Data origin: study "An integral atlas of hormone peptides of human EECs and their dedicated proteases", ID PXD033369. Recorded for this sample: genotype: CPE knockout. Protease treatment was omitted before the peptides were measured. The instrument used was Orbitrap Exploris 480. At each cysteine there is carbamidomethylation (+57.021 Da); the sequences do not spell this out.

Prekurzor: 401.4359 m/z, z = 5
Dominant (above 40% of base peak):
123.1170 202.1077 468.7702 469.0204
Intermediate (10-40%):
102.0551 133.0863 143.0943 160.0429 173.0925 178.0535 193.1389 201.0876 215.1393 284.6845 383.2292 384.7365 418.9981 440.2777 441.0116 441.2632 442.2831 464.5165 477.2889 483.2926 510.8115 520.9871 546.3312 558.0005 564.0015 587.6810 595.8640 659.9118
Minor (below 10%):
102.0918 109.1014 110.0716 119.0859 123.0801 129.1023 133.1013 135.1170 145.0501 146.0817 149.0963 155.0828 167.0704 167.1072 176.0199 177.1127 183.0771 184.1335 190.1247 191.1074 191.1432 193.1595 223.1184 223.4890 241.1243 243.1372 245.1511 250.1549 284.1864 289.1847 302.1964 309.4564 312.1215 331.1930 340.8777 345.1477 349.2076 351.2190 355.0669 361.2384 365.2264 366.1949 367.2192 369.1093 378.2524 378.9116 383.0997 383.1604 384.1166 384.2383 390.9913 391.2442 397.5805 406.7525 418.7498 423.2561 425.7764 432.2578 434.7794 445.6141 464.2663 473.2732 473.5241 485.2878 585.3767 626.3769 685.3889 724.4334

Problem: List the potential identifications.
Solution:
* IEAELEKVAHQLQALRR-[-0.9840] (high)

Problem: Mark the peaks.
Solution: imm. E 102.06, imm. H 110.07, a2 215.14, b2 243.14, y8+++ 340.88, y6++ 378.25, y10+++ 397.58, y11+++ 440.28, y7++ 442.28, y12+++ 483.29, y8++ 510.81, y13+++ 520.99, y9++ 546.33, y14+++ 564.00, y15+++ 587.68, y10++ 595.86, y11++ 659.91, y12++ 724.43

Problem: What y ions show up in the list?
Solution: y6, y7, y8, y9, y10, y11, y12, y13, y14 and y15.